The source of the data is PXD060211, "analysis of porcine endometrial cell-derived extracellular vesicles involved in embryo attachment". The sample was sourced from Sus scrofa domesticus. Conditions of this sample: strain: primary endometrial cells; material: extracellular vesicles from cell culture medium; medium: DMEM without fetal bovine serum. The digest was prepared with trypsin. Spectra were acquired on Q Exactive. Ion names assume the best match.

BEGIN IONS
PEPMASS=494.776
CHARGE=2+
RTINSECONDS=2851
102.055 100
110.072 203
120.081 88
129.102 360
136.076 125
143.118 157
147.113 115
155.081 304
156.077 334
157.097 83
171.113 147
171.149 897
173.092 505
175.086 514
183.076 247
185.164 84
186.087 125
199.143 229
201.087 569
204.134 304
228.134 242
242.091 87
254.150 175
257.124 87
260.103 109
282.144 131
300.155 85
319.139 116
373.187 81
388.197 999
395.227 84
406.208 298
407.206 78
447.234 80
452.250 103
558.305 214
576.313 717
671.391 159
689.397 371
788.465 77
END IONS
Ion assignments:
ion	m/z
y(1)+	147.113
y(2)+	204.134
y(3)+	406.208
y(5)+	576.313
y(6)+	689.397
y(7)+	788.465
b(2)+	201.087
b(3)+	300.155
y(1)-H2O+	129.102
y(3)-H2O+	388.197
b(2)-H2O+	183.076
b(3)-H2O+	282.144
b(4)-H2O+	395.227
b(5)-H2O+	452.250
a(1)+	102.055
a(2)+	173.092
int GLW[+15.9949]	373.187
Potential peptides: {"EAVLGLW[+15.9949]GK": "90%"}
Mods: oxidation on W7
Formula: C46H73N11O13
Bond coverage: 6 of 8
Precursor neutral mass: 987.537 Da